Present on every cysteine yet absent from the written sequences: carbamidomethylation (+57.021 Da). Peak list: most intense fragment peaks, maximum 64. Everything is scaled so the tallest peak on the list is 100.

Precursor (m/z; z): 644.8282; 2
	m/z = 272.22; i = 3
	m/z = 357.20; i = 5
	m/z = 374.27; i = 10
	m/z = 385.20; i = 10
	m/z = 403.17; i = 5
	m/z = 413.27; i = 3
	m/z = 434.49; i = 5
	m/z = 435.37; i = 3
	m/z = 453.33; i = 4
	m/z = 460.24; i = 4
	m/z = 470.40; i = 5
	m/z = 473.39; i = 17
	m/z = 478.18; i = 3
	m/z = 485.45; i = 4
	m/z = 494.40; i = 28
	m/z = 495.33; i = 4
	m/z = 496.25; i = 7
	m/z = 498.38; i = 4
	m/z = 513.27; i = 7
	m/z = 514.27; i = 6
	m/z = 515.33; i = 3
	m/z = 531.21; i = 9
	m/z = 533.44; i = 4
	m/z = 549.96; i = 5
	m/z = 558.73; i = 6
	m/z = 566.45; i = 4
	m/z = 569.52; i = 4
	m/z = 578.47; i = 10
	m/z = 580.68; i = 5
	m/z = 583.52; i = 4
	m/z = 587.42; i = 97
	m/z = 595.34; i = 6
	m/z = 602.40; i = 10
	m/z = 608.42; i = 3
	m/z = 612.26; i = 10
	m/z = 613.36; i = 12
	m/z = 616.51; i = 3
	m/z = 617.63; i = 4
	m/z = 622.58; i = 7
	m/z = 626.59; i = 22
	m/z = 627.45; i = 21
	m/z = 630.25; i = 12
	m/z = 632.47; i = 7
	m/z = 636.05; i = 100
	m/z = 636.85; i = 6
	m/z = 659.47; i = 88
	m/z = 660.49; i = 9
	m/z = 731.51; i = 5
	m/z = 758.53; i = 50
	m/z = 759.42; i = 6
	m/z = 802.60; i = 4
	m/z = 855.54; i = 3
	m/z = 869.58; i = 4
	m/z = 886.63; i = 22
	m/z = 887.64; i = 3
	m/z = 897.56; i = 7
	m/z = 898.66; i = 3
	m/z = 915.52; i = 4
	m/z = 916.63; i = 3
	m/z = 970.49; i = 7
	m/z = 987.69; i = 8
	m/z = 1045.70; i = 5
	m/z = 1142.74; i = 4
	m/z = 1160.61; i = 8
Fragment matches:
y_3-17 357.20
y_3 374.27
b_4-18 385.20
b_4 403.17
y_4 473.39
y_9^2+ 494.40
b_5-18 513.27
b_5 531.21
y_11-18^2+ 578.47
y_11^2+ 587.42
y_5 602.40
b_6-18 612.26
b_6-17 613.36
b_6 630.25
precursor-18^2+ 636.05
y_6 659.47
y_6 iso1 660.49
y_7 758.53
y_7 iso1 759.42
y_8-17 869.58
y_8 886.63
y_8 iso1 887.64
b_9 915.52
b_9 iso1 916.63
y_9 987.69
Call: N(deam)GETQVGEVAKR (99%)
Molecular formula: C52H89N17O21
Calculated mass: 1287.6419 Da
Mass error: -0.0 ppm
Share of listed intensity explained: 72%
Cleavages seen: 8 of 11
Source protein: Chaperone protein DnaK (dnaK, A6QHC3)
Measured neutral mass: 1287.642 Da
Order not fixed by the main ion series: G2-E3, A10-R12

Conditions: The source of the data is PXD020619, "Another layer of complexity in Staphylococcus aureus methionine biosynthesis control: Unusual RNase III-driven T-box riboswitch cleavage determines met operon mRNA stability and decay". The specimen is from Staphylococcus aureus subsp. aureus str. Newman. The sample was digested using trypsin. Fragmentation mode: CID. Low-resolution MS/MS; allow 0.5 m/z on fragment masses.